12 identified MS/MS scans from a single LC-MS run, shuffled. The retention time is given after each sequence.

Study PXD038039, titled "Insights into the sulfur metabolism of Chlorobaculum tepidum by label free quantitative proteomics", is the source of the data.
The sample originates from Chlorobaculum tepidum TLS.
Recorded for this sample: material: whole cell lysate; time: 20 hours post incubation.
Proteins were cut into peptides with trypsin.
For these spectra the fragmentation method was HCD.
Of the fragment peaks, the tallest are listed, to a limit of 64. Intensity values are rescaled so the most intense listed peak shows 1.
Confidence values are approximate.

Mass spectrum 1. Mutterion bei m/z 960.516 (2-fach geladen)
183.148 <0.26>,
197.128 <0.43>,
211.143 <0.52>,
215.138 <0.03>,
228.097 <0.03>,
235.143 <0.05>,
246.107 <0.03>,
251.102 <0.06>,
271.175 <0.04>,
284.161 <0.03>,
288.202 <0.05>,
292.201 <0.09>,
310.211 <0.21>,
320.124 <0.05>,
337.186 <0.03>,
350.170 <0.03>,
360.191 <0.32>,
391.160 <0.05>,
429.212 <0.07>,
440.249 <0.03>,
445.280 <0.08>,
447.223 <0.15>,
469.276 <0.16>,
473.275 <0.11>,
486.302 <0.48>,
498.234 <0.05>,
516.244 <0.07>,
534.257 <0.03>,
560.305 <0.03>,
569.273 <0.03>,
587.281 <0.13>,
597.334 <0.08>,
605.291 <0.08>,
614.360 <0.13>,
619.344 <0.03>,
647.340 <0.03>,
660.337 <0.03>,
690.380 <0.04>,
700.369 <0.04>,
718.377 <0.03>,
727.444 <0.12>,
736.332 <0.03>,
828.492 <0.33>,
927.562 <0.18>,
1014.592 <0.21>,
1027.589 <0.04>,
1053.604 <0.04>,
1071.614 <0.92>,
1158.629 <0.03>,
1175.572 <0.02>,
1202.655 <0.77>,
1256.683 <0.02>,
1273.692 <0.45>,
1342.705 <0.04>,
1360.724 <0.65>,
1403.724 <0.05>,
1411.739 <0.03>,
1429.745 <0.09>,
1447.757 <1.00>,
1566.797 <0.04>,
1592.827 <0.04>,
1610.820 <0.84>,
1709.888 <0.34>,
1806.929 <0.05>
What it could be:
- IPVYSSAMGSVTLQPTLR	99%
Assignments:
183.148	a2+
197.128	int(PV)
211.143	b2+
215.138	int(TL)
228.097	int(SSA-H2O)
246.107	int(SSA)
251.102	int(YS)
271.175	y2-NH3+
288.202	y2+
292.201	b3-H2O+
310.211	b3+
350.170	int(VYS)
360.191	int(PVY)
440.249	int(TLQP)
445.280	a4+
447.223	int(PVYS)
469.276	y4-NH3+
473.275	b4+
486.302	y4+
534.257	int(PVYSS)
560.305	b5+
597.334	y5-NH3+
605.291	int(PVYSSA)
614.360	y5+
619.344	a6+
647.340	b6+
690.380	a7+
700.369	b7-H2O+
718.377	b7+
727.444	y6+
828.492	y7+
927.562	y8+
1014.592	y9+
1053.604	y10-H2O+
1071.614	y10+
1175.572	b12-H2O+
1202.655	y11+
1273.692	y12+
1342.705	y13-H2O+
1360.724	y13+
1429.745	y14-H2O+
1447.757	y14+
1610.820	y15+
1709.888	y16+
1806.929	y17+
Recorded at 136.1 min

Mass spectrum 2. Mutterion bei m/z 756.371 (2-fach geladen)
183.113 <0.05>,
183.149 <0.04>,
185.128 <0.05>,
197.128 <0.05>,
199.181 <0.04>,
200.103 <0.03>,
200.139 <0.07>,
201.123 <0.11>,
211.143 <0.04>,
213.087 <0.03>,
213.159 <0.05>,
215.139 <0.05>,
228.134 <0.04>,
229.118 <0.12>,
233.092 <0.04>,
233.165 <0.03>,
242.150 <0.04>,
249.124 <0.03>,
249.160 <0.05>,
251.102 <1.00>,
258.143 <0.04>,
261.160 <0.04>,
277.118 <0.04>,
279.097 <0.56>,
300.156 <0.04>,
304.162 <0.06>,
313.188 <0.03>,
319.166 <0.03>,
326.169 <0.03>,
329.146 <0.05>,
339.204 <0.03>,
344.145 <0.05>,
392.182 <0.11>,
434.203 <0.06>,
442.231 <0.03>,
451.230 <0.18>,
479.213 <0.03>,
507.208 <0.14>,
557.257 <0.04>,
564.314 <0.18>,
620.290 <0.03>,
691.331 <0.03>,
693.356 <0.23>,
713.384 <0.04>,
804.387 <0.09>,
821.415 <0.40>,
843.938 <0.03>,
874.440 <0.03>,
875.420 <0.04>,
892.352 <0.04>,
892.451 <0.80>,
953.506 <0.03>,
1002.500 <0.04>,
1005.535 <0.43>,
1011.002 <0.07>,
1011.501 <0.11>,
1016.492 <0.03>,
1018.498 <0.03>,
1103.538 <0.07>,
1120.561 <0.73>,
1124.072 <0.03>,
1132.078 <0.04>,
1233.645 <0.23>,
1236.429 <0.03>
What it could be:
- DYLDLAQEIFER	99%
Assignments:
185.128	int(LA)
200.103	int(AQ)
201.123	int(LD-CO)
229.118	int(LD)
233.165	int(IF-CO)
249.124	int(FE-CO)
251.102	a2+
261.160	int(IF)
277.118	int(FE)
279.097	b2+
300.156	int(DLA)
304.162	y2+
313.188	int(LAQ)
329.146	int(AQE)
392.182	b3+
434.203	y3-NH3+
442.231	int(LAQE)
451.230	y3+
479.213	a4+
507.208	b4+
564.314	y4+
620.290	b5+
691.331	b6+
693.356	y5+
804.387	y6-NH3+
821.415	y6+
874.440	y7-H2O+
875.420	y7-NH3+
892.451	y7+
1005.535	y8+
1103.538	y9-NH3+
1120.561	y9+
1233.645	y10+
Recorded at 173.2 min

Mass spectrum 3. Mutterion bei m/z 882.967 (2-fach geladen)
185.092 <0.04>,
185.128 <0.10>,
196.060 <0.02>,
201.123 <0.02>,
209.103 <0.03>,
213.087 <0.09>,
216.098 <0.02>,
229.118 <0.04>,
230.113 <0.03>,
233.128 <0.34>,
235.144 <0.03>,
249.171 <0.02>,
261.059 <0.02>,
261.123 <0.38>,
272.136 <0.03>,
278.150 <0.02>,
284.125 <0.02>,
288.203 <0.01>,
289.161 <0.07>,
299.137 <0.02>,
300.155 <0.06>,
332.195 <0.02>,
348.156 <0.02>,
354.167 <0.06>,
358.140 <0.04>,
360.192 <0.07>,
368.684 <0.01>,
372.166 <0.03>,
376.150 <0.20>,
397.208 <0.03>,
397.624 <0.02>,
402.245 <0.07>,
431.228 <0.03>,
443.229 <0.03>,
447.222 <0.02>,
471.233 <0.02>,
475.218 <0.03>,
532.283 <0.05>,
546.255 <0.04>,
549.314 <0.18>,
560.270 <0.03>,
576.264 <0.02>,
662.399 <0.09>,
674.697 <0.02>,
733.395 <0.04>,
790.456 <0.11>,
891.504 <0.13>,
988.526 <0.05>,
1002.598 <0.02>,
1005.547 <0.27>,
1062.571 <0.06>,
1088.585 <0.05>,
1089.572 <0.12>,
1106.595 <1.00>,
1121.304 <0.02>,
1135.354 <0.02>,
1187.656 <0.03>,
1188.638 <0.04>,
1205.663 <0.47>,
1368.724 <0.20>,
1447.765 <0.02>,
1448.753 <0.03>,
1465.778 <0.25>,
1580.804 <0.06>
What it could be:
- AIDPYVTNTQLFLNR	99%
Assignments:
185.092	int(DP-CO)
185.128	b2+
201.123	int(VT)
213.087	int(DP)
216.098	int(TN)
229.118	int(ID)
230.113	int(TQ)
233.128	int(PY-CO)
261.123	int(PY)
272.136	y2-NH3+
289.161	y2+
300.155	b3+
360.192	int(PYV)
376.150	int(DPY)
397.208	b4+
402.245	y3+
475.218	int(DPYV)
532.283	y4-NH3+
549.314	y4+
560.270	b5+
662.399	y5+
733.395	y12++
790.456	y6+
891.504	y7+
988.526	y8-NH3+
1005.547	y8+
1088.585	y9-H2O+
1089.572	y9-NH3+
1106.595	y9+
1187.656	y10-H2O+
1188.638	y10-NH3+
1205.663	y10+
1368.724	y11+
1447.765	y12-H2O+
1448.753	y12-NH3+
1465.778	y12+
1580.804	y13+
Recorded at 133.7 min

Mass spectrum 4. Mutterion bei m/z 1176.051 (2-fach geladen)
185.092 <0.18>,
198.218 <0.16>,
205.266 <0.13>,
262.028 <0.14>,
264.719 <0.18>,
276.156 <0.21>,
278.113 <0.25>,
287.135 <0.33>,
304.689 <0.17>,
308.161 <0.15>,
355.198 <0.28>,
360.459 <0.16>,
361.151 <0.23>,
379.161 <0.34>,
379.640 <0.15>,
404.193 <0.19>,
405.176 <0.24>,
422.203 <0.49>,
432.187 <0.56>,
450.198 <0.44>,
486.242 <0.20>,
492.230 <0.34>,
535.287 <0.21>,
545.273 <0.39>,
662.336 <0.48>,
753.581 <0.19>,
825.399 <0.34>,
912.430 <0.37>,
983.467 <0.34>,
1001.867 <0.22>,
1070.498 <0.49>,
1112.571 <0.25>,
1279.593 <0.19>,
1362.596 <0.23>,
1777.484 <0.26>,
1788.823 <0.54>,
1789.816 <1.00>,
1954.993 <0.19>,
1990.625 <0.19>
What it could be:
- ATGGYIPSLEEYSASYGLTDEK	99%
Assignments:
185.092	int(PS)
276.156	y2+
278.113	int(GGY)
287.135	b4+
379.161	int(TGGY)
422.203	a5+
432.187	b5-H2O+
450.198	b5+
492.230	y4+
545.273	b6-H2O+
662.336	y6+
825.399	y7+
912.430	y8+
983.467	y9+
1070.498	y10+
1362.596	y12+
1788.823	y16+
1789.816	y16+ isotope
Recorded at 136.4 min

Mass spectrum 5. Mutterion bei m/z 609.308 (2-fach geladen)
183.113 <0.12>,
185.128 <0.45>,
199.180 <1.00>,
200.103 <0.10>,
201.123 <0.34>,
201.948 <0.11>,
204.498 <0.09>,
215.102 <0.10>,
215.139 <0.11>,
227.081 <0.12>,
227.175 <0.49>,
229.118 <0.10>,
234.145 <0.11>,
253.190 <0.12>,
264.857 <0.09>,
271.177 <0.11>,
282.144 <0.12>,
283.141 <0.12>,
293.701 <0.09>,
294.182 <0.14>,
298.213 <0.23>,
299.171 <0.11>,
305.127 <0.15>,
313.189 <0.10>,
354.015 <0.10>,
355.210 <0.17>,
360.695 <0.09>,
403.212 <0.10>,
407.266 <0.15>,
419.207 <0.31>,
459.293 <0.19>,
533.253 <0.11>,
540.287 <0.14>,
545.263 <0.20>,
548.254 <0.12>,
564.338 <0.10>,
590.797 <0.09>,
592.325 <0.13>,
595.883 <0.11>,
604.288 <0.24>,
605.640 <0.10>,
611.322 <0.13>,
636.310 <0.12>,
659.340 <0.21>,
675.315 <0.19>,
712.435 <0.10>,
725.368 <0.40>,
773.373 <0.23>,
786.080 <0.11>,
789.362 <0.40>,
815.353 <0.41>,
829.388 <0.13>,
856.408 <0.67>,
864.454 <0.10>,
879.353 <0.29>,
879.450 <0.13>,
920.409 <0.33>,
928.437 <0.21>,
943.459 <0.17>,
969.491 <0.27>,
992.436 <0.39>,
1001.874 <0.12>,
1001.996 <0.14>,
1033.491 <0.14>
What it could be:
- ALIMNAANPM(ox)R	99%
Assignments:
185.128	b2+
283.141	int(ANP)
298.213	b3+
305.127	y2-NH3+
355.210	y3-CH4SO+
419.207	y3+
533.253	y4+
540.287	y5-CH4SO+
604.288	y5+
611.322	y6-CH4SO+
725.368	y7-CH4SO+
789.362	y7+
856.408	y8-CH4SO+
920.409	y8+
969.491	y9-CH4SO+
1033.491	y9+
Recorded at 82.3 min

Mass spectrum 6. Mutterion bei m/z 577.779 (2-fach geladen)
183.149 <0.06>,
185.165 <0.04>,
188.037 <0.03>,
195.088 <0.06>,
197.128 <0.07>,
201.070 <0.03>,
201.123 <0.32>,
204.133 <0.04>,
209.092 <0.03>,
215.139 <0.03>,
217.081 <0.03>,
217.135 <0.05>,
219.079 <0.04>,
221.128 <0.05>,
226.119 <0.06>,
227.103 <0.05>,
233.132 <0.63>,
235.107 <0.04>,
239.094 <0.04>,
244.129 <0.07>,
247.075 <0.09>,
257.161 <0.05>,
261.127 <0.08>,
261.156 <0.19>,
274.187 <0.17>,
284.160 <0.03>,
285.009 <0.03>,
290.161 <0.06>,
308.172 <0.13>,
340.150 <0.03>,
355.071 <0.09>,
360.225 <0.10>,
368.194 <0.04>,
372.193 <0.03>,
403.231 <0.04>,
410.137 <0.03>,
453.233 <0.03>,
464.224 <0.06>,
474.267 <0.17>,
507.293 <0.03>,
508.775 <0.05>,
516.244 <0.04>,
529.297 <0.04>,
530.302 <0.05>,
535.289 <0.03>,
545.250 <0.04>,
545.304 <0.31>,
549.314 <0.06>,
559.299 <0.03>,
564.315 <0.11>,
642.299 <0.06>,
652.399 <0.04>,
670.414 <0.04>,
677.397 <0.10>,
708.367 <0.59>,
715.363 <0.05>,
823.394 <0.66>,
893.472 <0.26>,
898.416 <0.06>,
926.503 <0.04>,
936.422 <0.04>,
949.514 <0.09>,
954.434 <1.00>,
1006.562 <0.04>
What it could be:
- SIMDYAAEVR	99%
Assignments:
201.123	b2+
219.079	int(MD-CO)
235.107	int(YA)
247.075	int(MD)
257.161	y2-NH3+
274.187	y2+
403.231	y3+
410.137	int(MDY)
474.267	y4+
545.304	y5+
708.367	y6+
823.394	y7+
936.422	y8-H2O+
954.434	y8+
Probable co-eluting peptide: M(ox)ISELGFVNK, charge 2, m/z 577.30; its peaks: b2+ 261.127, y2+ 261.156, y3+ 360.225, y4+ 507.293, y5+ 564.315, y6+ 677.397, y8+ 893.472, y9+ 1006.562
Recorded at 104.2 min

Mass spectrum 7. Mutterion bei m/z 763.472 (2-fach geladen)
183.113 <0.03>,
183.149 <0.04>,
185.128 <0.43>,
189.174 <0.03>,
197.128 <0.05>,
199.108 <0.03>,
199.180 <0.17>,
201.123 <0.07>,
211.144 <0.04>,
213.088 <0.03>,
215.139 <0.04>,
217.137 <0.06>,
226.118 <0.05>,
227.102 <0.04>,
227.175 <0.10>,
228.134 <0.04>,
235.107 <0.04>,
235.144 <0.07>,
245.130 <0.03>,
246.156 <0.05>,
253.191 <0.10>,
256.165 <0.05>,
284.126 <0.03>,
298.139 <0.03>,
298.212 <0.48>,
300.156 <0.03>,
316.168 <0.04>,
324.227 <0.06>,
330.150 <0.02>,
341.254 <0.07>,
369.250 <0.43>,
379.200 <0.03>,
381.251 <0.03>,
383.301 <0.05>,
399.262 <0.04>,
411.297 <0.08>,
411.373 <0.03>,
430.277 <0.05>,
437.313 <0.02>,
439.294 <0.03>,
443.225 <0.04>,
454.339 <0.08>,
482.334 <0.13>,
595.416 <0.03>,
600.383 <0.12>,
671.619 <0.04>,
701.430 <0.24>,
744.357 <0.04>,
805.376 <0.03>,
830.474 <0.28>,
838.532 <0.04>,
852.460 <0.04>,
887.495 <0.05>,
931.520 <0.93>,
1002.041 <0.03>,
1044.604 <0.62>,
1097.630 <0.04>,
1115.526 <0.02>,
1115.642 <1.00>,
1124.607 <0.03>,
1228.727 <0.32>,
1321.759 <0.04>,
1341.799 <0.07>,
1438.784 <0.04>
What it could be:
- IAIIAITETGIALAR	99%
Assignments:
185.128	b2+
197.128	int(IT-H2O)
199.180	int(II-CO)
215.139	int(IT)
227.175	int(II)
246.156	y2+
256.165	int(ALA)
298.212	b3+
369.250	int(AIIA)
383.301	a4+
399.262	int(IAIT)
411.297	b4+
430.277	y4+
454.339	a5+
482.334	b5+
595.416	b6+
600.383	y6+
701.430	y7+
830.474	y8+
931.520	y9+
1044.604	y10+
1097.630	y11-H2O+
1115.642	y11+
1228.727	y12+
1341.799	y13+
Recorded at 170.2 min

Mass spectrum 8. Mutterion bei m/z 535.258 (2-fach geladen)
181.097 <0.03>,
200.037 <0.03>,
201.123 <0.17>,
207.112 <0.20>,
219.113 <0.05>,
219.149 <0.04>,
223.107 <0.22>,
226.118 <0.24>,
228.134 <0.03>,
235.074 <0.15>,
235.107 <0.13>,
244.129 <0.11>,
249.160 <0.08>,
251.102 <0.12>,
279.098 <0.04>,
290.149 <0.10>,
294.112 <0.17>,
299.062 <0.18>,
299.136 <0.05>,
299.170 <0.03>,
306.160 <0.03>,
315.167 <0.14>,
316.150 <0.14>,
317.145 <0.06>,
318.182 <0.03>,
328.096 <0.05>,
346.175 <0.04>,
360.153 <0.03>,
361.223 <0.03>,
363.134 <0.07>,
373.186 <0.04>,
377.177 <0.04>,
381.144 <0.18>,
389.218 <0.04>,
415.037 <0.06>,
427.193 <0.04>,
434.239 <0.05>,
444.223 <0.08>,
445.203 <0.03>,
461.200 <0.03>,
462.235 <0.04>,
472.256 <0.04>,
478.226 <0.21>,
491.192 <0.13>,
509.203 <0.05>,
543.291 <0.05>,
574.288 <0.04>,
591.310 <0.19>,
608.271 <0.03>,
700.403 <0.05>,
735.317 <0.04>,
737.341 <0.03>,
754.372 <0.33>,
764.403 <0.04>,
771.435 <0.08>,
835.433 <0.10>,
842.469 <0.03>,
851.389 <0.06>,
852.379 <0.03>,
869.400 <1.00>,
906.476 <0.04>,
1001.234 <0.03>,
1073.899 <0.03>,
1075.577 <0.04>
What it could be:
- TVDYLTSDR	90%
Assignments:
201.123	b2+
290.149	y2+
316.150	b3+
360.153	y3-NH3+
377.177	y3+
461.200	b4-H2O+
478.226	y4+
574.288	b5-H2O+
591.310	y5+
737.341	y6-NH3+
754.372	y6+
851.389	y7-H2O+
852.379	y7-NH3+
869.400	y7+
Probable co-eluting peptide: ATAAFVQSM(ox)Q, charge 2, m/z 535.25; its peaks: b3+ 244.129, y2+ 294.112, b4+ 315.167, y3+ 381.144, b5+ 462.235, y4+ 509.203, y5+ 608.271
Recorded at 64.1 min

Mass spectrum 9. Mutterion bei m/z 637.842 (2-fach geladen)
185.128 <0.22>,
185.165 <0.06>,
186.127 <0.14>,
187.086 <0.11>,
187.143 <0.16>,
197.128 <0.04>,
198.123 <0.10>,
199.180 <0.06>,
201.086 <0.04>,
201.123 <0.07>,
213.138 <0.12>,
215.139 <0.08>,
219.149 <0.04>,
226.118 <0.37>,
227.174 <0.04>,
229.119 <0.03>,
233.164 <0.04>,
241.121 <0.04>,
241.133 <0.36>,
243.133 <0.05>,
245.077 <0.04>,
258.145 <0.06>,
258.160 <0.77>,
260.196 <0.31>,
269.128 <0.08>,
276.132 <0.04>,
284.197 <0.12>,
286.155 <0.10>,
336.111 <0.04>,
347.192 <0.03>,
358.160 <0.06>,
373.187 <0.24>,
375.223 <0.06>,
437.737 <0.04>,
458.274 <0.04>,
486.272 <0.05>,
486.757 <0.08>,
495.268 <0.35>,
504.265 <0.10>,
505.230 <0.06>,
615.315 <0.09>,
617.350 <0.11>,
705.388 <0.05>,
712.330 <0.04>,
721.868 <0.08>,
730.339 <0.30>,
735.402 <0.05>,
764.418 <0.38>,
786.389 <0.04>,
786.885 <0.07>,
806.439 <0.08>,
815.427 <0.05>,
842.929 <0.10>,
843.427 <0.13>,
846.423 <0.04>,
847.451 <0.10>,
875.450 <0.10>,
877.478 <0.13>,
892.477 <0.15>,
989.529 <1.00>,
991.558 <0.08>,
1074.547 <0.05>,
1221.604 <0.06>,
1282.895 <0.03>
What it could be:
- WVPQFIEDLK	99%
Assignments:
197.128	int(VP)
198.123	int(PQ-CO)
201.123	int(DL-CO)
215.139	int(IE-CO)
226.118	int(PQ)
229.119	int(DL)
243.133	int(IE)
245.077	int(ED)
258.160	a2+
260.196	y2+
276.132	int(QF)
286.155	b2+
358.160	int(IED)
373.187	int(PQF)
375.223	y3+
437.737	y7-H2O++
486.272	int(PQFI)
486.757	y8-NH3++
495.268	y8++
504.265	y4+
505.230	int(FIED)
615.315	int(PQFIE)
617.350	y5+
730.339	int(PQFIED)
764.418	y6+
875.450	y7-NH3+
892.477	y7+
989.529	y8+
Recorded at 153.1 min

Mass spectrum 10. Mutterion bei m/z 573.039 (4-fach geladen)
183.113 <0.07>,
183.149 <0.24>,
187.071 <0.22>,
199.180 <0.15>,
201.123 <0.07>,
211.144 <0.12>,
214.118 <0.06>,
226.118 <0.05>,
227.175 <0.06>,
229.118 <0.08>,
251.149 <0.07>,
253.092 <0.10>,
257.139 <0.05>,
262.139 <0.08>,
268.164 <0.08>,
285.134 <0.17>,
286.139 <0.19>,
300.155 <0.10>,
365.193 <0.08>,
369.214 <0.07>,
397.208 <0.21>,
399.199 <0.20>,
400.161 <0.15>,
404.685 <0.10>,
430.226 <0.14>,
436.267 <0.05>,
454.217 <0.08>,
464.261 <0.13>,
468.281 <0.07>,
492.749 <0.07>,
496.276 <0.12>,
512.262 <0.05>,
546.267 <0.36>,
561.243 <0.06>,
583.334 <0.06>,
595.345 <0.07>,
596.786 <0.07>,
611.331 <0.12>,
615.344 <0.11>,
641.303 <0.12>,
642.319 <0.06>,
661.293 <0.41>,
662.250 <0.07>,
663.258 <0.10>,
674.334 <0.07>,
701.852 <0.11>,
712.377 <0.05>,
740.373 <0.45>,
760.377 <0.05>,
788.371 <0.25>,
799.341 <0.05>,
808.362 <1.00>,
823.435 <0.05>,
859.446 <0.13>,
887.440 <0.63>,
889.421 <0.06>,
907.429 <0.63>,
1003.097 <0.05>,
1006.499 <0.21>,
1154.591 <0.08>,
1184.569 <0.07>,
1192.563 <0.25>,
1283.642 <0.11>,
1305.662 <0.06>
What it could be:
- VNIHFEFPLGEVVFDFHDK	99%
Assignments:
183.149	int(PL-CO)
187.071	int(GE)
201.123	int(EV-CO)
211.144	int(PL)
214.118	b2+
229.118	int(EV)
251.149	int(IH)
253.092	int(HD)
257.139	int(HF-CO)
262.139	y2+
268.164	int(PLG)
285.134	int(HF)
286.139	int(GEV)
300.155	int(LGE)
365.193	int(NIH)
397.208	int(PLGE)
399.199	y3+
400.161	int(DFH)
404.685	y6++
436.267	a4+
454.217	y7++
464.261	b4+
492.749	b8++
496.276	int(PLGEV)
512.262	int(NIHF)
546.267	y4+
561.243	int(HFEF)
583.334	a5+
595.345	int(PLGEVV)
596.786	y10++
611.331	b5+
642.319	b11++
661.293	y5+
701.852	y12++
712.377	a6+
740.373	b6+
808.362	y6+
859.446	a7+
887.440	b7+
889.421	y7-H2O+
907.429	y7+
1006.499	y8+
1154.591	b10+
1192.563	y10+
1283.642	b11+
Recorded at 179.5 min

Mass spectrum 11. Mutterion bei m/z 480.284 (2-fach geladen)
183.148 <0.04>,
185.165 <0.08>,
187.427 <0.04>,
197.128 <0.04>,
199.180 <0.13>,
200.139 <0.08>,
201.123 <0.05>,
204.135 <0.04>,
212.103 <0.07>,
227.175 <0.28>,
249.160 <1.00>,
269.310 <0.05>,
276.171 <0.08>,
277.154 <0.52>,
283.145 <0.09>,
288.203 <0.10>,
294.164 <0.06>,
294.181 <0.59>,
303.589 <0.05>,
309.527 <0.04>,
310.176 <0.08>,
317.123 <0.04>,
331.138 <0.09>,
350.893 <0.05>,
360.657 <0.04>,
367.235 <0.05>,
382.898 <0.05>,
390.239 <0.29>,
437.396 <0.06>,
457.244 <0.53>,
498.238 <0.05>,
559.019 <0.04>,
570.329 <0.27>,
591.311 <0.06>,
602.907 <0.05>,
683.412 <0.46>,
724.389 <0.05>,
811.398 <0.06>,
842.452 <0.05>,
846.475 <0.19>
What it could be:
- LYLIYFK	99%
Assignments:
199.180	int(LI-CO)
227.175	int(LI)
249.160	a2+
276.171	y2-H2O+
277.154	b2+
294.181	y2+
390.239	b3+
457.244	y3+
570.329	y4+
683.412	y5+
846.475	y6+
Recorded at 141.1 min

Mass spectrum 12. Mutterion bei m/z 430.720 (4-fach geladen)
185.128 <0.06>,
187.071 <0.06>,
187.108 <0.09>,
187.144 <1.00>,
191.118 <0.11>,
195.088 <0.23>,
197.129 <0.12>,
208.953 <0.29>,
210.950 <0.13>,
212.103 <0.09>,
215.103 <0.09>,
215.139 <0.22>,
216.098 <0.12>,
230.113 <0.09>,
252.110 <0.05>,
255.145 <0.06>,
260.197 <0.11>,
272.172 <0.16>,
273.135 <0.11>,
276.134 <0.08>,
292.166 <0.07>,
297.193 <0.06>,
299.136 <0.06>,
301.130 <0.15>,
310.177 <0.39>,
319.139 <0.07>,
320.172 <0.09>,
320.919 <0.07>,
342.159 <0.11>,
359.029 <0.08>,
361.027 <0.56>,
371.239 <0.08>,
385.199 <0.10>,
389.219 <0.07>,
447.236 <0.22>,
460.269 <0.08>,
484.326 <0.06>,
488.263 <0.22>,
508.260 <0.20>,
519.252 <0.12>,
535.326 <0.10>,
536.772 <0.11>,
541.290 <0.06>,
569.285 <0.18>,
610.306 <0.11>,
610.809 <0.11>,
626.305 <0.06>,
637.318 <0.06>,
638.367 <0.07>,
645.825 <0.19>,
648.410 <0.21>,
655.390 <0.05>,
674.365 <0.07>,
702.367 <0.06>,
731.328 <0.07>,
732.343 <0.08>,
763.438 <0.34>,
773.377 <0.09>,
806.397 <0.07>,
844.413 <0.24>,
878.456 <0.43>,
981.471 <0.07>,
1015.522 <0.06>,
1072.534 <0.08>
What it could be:
- SGATLAFGHGFNIHYK	99%
Assignments:
212.103	int(GAT-H2O)
216.098	b3+
230.113	int(GAT)
252.110	int(GHG)
276.134	int(AFG)
292.166	y2-H2O+
299.136	b4-H2O+
310.177	y2+
319.139	int(GFN)
342.159	int(FGH)
389.219	int(LAFG)
447.236	y3+
508.260	y8++
536.772	y9++
610.306	y10++
610.809	y10++ isotope
637.318	b13++
645.825	y11++
674.365	y5+
702.367	y12++
878.456	y7+
1015.522	y8+
1072.534	y9+
Recorded at 118.6 min